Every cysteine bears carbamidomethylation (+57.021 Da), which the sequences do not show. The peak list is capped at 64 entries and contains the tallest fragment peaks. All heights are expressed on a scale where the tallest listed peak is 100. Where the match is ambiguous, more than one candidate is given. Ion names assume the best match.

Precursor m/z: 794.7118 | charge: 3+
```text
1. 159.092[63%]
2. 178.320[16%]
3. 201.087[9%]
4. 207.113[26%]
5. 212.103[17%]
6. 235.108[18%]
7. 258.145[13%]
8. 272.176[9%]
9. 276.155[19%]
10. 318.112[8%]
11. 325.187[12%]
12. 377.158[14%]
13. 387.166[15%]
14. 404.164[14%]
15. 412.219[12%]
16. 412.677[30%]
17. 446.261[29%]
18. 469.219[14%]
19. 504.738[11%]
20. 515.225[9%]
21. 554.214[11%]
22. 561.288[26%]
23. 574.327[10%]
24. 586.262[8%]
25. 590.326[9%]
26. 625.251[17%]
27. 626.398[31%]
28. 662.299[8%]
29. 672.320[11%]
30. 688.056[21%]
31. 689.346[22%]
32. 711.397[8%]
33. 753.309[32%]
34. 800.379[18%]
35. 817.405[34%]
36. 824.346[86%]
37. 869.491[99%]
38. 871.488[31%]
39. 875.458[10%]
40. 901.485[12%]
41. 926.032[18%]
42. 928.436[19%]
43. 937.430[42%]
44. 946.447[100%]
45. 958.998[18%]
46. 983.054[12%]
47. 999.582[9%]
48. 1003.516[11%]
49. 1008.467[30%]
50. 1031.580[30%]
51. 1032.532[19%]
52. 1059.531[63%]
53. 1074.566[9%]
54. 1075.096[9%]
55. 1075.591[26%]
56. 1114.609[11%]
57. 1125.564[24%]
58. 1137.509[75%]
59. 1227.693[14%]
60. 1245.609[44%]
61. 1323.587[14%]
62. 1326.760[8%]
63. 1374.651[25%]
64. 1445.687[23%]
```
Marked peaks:
276.16 → y2 +EK
446.26 → y4 +GI
561.29 → y5 +D
689.35 → y6 +Q
817.41 → y7 +Q
946.45 → y8 +E
1059.53 → y9 +L
1245.61 → y10 +W
1374.65 → y11 +E
1445.69 → y12 +A
554.21 → b5
625.25 → b6 +A
753.31 → b7 +Q
377.16 → b7++
824.35 → b8 +A
412.68 → b8++
937.43 → b9 +L
469.22 → b9++
1008.47 → b10 +A
504.74 → b10++
1137.51 → b11 +E
1323.59 → b12 +W
662.30 → b12++
258.15 → y2-H2O
672.32 → y6-NH3
800.38 → y7-NH3
928.44 → y8-H2O
404.16 → b8-NH3++
201.09 → int(AE)
387.17 → int(AEW)
159.09 → imm. W
Putative peptide: AHCANAQALAEWLEQQDGIEK
Conf.: near certain
Next best: n/a
Mods: only the fixed ones
Molecular formula: C101H156N30O35S
Error: +2.8 ppm
Share of listed intensity explained: 61%
Bonds covered: 14 of 20
Order taken from the database: A1-N5, G18-I19, E20-K21
Probably mixed in: SFSPNLPSNLVLDKPVSGPLSSK (3+), giving b2 235.11, y9 871.49, y10 999.58, y11 1114.61, y12 1227.69, y13 1326.76

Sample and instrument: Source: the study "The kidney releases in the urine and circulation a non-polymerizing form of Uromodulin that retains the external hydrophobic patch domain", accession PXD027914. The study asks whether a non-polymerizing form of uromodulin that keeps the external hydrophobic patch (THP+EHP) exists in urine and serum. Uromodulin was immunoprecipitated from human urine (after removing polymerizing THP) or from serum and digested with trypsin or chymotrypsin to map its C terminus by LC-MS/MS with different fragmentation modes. Sample conditions: organism: Homo sapiens; method: Orbitrap Fusion Lumos, trypsin digest, EThcD. The protein sample was treated with trypsin for digestion. Method used for fragmentation: HCD.